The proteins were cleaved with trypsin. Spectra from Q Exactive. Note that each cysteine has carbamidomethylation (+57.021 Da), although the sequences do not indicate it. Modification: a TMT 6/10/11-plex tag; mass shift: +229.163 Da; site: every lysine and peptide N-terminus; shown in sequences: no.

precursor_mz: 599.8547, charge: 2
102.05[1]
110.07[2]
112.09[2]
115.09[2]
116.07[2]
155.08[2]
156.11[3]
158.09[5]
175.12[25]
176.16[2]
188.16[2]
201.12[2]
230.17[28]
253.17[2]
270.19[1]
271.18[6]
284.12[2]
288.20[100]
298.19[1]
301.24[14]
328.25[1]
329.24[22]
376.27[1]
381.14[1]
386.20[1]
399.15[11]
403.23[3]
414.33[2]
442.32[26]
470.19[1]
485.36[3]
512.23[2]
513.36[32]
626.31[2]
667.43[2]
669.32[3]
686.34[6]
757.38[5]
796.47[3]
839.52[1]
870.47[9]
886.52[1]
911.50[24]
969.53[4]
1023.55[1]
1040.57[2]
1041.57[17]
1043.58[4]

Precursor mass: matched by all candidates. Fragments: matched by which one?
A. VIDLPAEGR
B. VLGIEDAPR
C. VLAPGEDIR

It's C: VLAPGEDIR.

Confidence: 0.99
Peak assignments: E immonium at 102.05; R-NH3 immonium at 112.09; int PG at 155.08; y1-NH3 at 158.09; y1 at 175.12; whole tag at 230.17; y2-H2O at 270.19; y2-NH3 at 271.18; int PGE at 284.12; y2 at 288.20; a1 at 301.24; b1 at 329.24; y3-NH3 at 386.20; int PGED at 399.15; y3 at 403.23; a2 at 414.33; b2 at 442.32; a3 at 485.36; int PGEDI at 512.23; b3 at 513.36; b5 at 667.43; y6-NH3 at 669.32; y6 at 686.34; y7 at 757.38; b6 at 796.47; y8 at 870.47; b7 at 911.50